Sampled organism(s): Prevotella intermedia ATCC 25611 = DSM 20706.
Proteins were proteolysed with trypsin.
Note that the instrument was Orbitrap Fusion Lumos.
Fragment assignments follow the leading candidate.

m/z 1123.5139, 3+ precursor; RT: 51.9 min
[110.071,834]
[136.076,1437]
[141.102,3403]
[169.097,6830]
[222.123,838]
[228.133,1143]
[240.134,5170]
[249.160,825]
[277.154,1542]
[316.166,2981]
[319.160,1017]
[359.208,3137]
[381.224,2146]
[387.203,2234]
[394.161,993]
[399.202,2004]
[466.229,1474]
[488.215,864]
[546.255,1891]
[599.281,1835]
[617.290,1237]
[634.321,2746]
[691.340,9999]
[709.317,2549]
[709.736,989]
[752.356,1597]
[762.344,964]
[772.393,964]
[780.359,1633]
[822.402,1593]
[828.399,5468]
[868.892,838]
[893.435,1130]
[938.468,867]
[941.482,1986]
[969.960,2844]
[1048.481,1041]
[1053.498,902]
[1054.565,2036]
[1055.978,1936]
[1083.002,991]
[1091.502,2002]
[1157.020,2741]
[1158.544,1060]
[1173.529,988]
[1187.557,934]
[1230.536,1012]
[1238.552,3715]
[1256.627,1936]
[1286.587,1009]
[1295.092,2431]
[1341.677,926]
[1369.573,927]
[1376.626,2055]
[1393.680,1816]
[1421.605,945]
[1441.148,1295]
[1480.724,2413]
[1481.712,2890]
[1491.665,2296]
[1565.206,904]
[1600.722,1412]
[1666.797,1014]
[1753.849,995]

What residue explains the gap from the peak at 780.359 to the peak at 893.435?
Gap: 113.076 | Match: leucine or isoleucine (L/I) | Residue mass: 113.084

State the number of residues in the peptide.
Residues: 31.

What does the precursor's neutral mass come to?
M = (m/z − 1.00728) × 3 = 3367.520 Da.

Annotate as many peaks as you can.
319.160 y3; 466.229 y4; 634.321 y6; 691.340 y7; 828.399 y8; 941.482 y9; 1054.565 y10; 1256.627 y12; 1393.680 y13; 1480.724 y14; 1666.797 y15; 969.960 y18²⁺; 1055.978 y20²⁺; 1091.502 y21²⁺; 1157.020 y22²⁺; 1238.552 y23²⁺; 1295.092 y24²⁺; 1376.626 y25²⁺; 1441.148 y26²⁺; 1491.665 y27²⁺; 1565.206 y28²⁺; 1600.722 y29²⁺; 169.097 b2; 240.134 b3; 387.203 b4; 617.290 b6; 780.359 b7; 893.435 b8; 1286.587 y24-NH3²⁺; 222.123 b3-H2O; 599.281 b6-H2O; 762.344 b7-H2O; 141.102 a2; 359.208 a4; 752.356 a7; 249.160 YL-CO internal; 277.154 YL internal; 316.166 PAF internal; 394.161 TEY internal; 488.215 PAFDG internal; 546.255 PAFTE internal; 709.317 PAFTEY internal; 110.071 imm H; 136.076 imm Y

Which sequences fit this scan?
{"APAFTEYLYMAGDANSWSHSDILHGPAFDGK": 0.99}

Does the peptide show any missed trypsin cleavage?
None present.

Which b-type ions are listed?
b2, b3, b4, b6, b7 and b8.

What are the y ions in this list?
y3, y4, y6, y7, y8, y9, y10, y12, y13, y14, y15, y18, y20, y21, y22, y23, y24, y25, y26, y27, y28 and y29.

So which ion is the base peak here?
mz=691.340; ion=y7; description=the last 7 residues (GPAFDGK), charge 1+